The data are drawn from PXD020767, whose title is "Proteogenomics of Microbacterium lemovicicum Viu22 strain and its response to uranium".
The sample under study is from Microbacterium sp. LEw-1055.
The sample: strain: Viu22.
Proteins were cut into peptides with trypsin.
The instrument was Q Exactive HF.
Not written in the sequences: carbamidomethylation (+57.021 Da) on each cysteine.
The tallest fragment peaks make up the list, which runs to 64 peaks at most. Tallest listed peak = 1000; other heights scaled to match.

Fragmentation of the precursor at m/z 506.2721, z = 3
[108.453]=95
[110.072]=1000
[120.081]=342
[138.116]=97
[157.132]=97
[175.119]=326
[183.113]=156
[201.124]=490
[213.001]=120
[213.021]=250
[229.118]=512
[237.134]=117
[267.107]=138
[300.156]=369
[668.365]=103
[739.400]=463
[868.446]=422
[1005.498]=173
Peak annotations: 110.072 immonium H, 175.119 y1, 201.124 a2, 229.118 b2, 237.134 int VH, 267.107 int HE, 300.156 int DLA, 668.365 y5, 739.400 y6, 868.446 y7, 1005.498 y8
Interpretation: LDLAVHEAGWHLR
Certainty: confident, 98%
Lower-ranked matches: none close
Chemical formula: C69H105N21O18; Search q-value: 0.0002